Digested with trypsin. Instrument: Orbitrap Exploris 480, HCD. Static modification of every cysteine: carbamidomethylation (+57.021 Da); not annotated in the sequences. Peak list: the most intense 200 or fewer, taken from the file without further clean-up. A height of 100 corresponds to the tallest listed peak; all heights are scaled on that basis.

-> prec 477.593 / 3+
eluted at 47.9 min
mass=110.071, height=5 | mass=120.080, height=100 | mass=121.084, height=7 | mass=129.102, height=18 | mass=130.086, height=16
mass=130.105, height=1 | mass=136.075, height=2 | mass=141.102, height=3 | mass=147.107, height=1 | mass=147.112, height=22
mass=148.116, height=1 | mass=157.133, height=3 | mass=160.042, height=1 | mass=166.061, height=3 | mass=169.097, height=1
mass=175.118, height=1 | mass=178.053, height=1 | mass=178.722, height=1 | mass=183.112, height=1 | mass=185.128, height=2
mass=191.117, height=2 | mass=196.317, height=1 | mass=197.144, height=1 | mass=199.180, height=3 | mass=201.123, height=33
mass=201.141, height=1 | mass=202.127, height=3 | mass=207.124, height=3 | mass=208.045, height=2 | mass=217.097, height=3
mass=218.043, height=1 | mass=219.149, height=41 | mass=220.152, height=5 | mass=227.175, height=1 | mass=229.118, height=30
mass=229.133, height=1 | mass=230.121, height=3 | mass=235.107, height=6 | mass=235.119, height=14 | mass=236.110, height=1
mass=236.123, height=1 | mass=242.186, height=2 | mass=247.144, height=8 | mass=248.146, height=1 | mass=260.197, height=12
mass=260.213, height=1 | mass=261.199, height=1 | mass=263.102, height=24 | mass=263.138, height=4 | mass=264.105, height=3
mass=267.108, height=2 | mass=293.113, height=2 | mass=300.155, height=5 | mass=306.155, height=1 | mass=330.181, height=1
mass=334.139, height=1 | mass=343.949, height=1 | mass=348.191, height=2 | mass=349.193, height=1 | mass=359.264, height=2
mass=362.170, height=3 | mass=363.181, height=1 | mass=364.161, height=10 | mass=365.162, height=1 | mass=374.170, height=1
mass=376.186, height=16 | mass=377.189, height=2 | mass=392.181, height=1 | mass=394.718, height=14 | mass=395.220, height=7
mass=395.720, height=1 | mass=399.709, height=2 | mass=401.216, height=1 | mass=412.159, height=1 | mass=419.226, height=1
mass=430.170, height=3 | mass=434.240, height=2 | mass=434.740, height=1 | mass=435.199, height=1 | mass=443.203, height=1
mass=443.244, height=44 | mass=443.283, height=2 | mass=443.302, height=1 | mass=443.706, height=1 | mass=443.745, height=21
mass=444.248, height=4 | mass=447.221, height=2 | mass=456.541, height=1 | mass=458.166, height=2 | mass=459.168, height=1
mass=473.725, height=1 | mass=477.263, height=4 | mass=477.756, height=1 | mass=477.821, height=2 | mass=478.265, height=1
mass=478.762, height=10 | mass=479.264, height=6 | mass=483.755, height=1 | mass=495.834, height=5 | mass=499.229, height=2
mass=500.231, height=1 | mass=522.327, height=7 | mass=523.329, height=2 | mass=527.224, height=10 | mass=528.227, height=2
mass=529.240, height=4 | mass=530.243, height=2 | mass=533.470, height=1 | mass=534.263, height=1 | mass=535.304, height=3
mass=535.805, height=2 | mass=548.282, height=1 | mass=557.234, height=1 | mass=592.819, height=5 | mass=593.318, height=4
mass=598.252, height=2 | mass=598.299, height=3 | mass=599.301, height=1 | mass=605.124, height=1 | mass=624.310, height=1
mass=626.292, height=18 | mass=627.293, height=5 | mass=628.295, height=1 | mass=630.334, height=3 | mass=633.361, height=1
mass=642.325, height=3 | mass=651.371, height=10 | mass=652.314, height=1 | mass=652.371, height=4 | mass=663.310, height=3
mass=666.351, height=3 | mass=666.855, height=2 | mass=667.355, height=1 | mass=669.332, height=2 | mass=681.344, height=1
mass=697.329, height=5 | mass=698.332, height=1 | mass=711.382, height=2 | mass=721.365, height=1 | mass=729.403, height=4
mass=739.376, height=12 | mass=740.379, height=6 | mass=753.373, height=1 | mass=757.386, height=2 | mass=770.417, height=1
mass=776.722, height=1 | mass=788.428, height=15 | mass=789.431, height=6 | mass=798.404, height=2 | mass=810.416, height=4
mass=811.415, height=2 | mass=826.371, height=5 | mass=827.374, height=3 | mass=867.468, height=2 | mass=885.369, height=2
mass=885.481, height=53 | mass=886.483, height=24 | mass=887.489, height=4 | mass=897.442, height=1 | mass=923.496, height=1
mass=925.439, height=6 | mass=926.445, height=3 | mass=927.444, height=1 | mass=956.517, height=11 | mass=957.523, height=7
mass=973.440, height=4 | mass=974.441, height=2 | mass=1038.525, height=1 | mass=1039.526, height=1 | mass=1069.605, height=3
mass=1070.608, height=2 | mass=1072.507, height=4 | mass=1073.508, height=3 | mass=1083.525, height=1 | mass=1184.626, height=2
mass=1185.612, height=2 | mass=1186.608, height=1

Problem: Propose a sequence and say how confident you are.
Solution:
1. VFDLAPHEYVLK: 99%

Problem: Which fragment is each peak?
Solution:
147.112	y1
260.197	y2
359.264	y3
522.327	y4
651.371	y5
788.428	y6
394.718	y6++
885.481	y7
443.244	y7++
956.517	y8
1069.605	y9
535.304	y9++
1184.626	y10
592.819	y10++
666.351	y11++
247.144	b2
362.170	b3
1072.507	b9
129.102	y1-H2O
130.086	y1-NH3
242.186	y2-H2O
633.361	y5-H2O
770.417	y6-H2O
867.468	y7-H2O
434.240	y7-H2O++
229.133	b2-H2O
219.149	a2
141.102	int AP-CO
157.133	int LA-CO
169.097	int AP
185.128	int LA
201.123	int DL-CO
207.124	int PH-CO
229.118	int DL
235.107	int FD-CO
235.119	int PH
263.102	int FD
263.138	int YV
267.108	int HE
293.113	int EY
300.155	int DLA
306.155	int APH
364.161	int PHE
374.170	int EYV-H2O
376.186	int FDL
392.181	int EYV
412.159	int HEY-H2O
430.170	int HEY
435.199	int APHE
447.221	int FDLA
527.224	int PHEY
529.240	int HEYV
626.292	int PHEYV
739.376	int PHEYVL
110.071	Imm-H
120.080	Imm-F
136.075	Imm-Y
121.084	Imm-F isotope
130.105	y1-H2O isotope
148.116	y1 isotope
202.127	int DL-CO isotope
220.152	a2 isotope
230.121	int DL isotope
236.110	int FD-CO isotope
236.123	int PH isotope
248.146	b2 isotope
261.199	y2 isotope
264.105	int FD isotope
365.162	int PHE isotope
377.189	int FDL isotope
395.220	y6++ isotope
395.720	y6++ 2nd isotope
434.740	y7-H2O++ isotope
523.329	y4 isotope
528.227	int PHEY isotope
530.243	int HEYV isotope
535.805	y9++ isotope
593.318	y10++ isotope
627.293	int PHEYV isotope
628.295	int PHEYV 2nd isotope
652.371	y5 isotope
666.855	y11++ isotope
667.355	y11++ 2nd isotope
740.379	int PHEYVL isotope
789.431	y6 isotope
886.483	y7 isotope
887.489	y7 2nd isotope
957.523	y8 isotope
1070.608	y9 isotope
1073.508	b9 isotope

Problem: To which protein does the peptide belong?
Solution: (rape) hypothetical protein (BnaC08g15160D, A0A078H0E3, Brassica napus), residues 531 to 542 (not unique: other genes encoding it, 1).

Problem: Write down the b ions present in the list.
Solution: b2, b3 and b9.

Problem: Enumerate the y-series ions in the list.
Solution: y1, y2, y3, y4, y5, y6, y7, y8, y9, y10 and y11.